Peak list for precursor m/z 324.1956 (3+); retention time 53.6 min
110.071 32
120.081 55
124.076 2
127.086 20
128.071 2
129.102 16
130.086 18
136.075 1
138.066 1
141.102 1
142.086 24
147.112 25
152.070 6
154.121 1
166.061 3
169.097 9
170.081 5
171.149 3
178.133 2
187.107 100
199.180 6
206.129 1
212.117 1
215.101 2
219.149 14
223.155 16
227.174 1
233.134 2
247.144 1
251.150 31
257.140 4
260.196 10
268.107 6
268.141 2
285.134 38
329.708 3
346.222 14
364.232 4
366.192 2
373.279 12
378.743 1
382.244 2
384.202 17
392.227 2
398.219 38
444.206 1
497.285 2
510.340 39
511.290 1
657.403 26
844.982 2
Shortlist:
  DVVFHLLK (confidence 0.99)
PTMs: none
Elemental formula: C47H75N11O11
Precursor mass error: +0.2 ppm
Matched intensity: 81%
Cleavages seen: 6 of 7
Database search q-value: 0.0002
Protein match: AAA domain-containing protein (HMPREF9195_00268, A0AA87NSC0)
Location: 337-344
Measured neutral mass: 969.565 Da
Annotated peaks: 110.071: Imm-H; 120.081: Imm-F; 129.102: y1-H2O; 130.086: y1-NH3; 147.112: y1; 187.107: a2; 199.180: int(LL-CO); 215.101: b2; 219.149: int(VF-CO); 223.155: int(HL-CO); 227.174: int(LL); 247.144: int(VF); 251.150: int(HL); 257.140: int(FH-CO); 260.196: y2; 285.134: int(FH); 364.232: int(HLL); 373.279: y3; 378.743: y6²⁺; 384.202: int(VFH); 398.219: int(FHL); 497.285: int(VFHL); 510.340: y4; 657.403: y5

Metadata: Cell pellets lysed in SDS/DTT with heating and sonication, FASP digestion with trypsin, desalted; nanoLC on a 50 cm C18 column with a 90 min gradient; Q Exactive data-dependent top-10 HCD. The sample: material: cell pellet. Digestion enzyme: trypsin. Instrument: Q Exactive.